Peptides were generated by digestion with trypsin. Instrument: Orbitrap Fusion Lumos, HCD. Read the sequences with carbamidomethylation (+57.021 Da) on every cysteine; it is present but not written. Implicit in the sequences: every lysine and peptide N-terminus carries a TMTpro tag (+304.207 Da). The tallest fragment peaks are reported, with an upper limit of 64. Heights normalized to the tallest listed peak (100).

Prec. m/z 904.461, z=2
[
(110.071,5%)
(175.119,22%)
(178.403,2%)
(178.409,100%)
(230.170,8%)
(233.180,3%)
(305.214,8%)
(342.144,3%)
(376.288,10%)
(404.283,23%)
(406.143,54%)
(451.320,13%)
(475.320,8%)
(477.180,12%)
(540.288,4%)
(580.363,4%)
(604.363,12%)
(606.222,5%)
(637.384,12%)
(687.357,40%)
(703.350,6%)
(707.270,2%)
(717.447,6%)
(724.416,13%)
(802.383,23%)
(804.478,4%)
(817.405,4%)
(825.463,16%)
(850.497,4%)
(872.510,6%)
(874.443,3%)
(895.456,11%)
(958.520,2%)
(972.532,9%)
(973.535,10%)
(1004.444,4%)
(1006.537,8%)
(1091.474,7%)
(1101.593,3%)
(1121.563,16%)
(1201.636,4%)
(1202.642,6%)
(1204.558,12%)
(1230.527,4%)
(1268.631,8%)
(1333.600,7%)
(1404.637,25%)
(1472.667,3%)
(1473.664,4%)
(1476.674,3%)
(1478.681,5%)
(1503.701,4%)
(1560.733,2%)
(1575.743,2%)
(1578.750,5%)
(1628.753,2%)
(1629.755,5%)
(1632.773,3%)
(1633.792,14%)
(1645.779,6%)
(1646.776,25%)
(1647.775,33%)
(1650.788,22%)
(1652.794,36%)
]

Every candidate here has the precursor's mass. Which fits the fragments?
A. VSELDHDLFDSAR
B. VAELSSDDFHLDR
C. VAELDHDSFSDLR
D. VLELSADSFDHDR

Candidate B. Per candidate, the matched b and y ions number 5 for A, 20 for B, 12 for C and 5 for D.

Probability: 0.99
Labelled peaks:
- 175.119: y1
- 540.288: y4
- 687.357: y5
- 802.383: y6
- 1004.444: y8
- 1091.474: y9
- 1204.558: y10
- 1333.600: y11
- 1404.637: y12
- 404.283: b1
- 475.320: b2
- 604.363: b3
- 717.447: b4
- 804.478: b5
- 1006.537: b7
- 1121.563: b8
- 1268.631: b9
- 703.350: b10++
- 1633.792: b12
- 817.405: b12++
- 376.288: a1
- 895.456: parent-H2O++
- 110.071: Imm-H
- 305.214: whole tag